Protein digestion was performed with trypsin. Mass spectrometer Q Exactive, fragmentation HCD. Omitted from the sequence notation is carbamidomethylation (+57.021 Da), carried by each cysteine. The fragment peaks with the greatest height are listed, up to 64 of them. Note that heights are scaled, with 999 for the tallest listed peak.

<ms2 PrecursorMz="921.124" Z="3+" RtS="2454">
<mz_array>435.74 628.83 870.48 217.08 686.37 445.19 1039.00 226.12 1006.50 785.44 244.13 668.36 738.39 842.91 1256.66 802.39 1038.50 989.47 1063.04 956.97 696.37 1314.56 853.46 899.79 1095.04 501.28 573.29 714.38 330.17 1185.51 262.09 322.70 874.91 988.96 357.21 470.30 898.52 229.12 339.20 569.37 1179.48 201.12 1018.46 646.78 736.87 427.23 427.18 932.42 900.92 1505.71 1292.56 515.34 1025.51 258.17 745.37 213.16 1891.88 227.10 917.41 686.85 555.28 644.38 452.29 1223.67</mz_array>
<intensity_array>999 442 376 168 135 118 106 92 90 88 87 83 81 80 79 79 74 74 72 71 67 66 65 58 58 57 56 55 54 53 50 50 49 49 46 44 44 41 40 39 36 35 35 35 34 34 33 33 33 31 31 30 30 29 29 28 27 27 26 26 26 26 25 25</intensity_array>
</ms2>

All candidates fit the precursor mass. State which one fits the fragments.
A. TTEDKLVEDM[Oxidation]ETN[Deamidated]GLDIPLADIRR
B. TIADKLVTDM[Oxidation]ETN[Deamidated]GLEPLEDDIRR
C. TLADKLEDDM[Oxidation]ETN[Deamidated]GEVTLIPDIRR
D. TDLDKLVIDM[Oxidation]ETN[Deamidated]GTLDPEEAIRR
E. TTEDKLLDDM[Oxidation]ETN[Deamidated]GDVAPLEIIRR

Answer: D, TDLDKLVIDM[Oxidation]ETN[Deamidated]GTLDPEEAIRR.

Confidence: 99%
Peak assignments: int(DL-CO) (201.12), int(LV) (213.16), b2 (217.08), int(PE) (227.10), int(DL) (229.12), int(DK) (244.13), y4++ (258.17), y5++ (322.70), b3 (330.17), int(LDK) (357.21), b4-H2O (427.18), y7-NH3++ (427.23), y7++ (435.74), b4 (445.19), int(LDKL) (470.30), y4 (515.34), b5-H2O (555.28), b5 (573.29), y11++ (628.83), y5 (644.38), b6-H2O (668.36), b6 (686.37), int(PEEAIR) (696.37), y13++ (736.87), b7 (785.44), y15-CH4SO++ (842.91), y7-NH3 (853.46), y7 (870.48), y15++ (874.91), b8 (898.52), prec-CH4SO+++ (899.79), y16++ (932.42), y17-CH4SO++ (956.97), y17++ (988.96), y17++ iso1 (989.47), y18-CH4SO++ (1006.50), y18++ (1038.50), y18++ iso1 (1039.00), y19-CH4SO++ (1063.04), y19++ (1095.04), y11 (1256.66), b13 (1505.71), b17 (1891.88)